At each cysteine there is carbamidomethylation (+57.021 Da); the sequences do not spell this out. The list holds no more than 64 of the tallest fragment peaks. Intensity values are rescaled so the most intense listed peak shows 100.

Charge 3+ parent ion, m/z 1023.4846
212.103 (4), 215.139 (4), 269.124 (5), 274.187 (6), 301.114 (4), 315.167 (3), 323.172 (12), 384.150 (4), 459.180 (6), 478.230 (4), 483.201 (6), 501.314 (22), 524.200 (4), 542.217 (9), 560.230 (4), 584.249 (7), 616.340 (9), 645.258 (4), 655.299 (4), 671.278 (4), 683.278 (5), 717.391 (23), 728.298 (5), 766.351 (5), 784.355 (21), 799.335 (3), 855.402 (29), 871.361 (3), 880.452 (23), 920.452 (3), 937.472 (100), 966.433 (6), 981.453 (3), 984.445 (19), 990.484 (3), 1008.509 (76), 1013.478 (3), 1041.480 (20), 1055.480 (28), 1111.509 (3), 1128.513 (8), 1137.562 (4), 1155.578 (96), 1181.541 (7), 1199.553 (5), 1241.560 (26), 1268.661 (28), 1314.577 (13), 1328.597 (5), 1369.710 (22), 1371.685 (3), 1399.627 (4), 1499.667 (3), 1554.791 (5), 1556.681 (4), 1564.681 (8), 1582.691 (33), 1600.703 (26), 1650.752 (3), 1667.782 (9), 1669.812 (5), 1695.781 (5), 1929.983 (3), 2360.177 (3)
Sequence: AEPPQCTSLAWSADGQTLFAGYTDNLVR
Estimated confidence: 0.99
Modifications: only the fixed ones
Elemental formula: C134H202N36O45S
Calculated mass: 3067.4345 Da
Share of listed intensity explained: 66%
Cleavages seen: 18 of 27
Source protein: Small ribosomal subunit protein RACK1 (Rack1, P68040)
Protein positions: 281-308
Protein's organism: Mus musculus
Precursor neutral mass: 3067.432 Da
Annotation:
- y2 +VR, 274.187
- y4 +NL, 501.314
- y5 +D, 616.340
- y6 +T, 717.391
- y7 +Y, 880.452
- y8 +G, 937.472
- y9 +A, 1008.509
- y10 +F, 1155.578
- y11 +L, 1268.661
- y12 +T, 1369.710
- y14 +GQ, 1554.791
- y15 +D, 1669.812
- b6, 683.278
- b8 +TS, 871.361
- b9 +L, 984.445
- b10 +A, 1055.480
- b11 +W, 1241.560
- b12 +S, 1328.597
- b13 +A, 1399.627
- y8-NH3, 920.452
- y10-H2O, 1137.562
- b9-H2O, 966.433
- TL internal, 215.139
- DGQ internal, 301.114
- PPQ internal, 323.172
- PPQC internal, 483.201
- PPQCT internal, 584.249
- PPQCTS internal, 671.278

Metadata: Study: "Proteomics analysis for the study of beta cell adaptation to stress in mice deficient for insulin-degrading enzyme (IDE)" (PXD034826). Taxonomy: Mus musculus. The enzyme used for digestion was trypsin. The instrument was timsTOF. Fragment m/z values are singly charged equivalents where a charge could be assigned, and as recorded otherwise.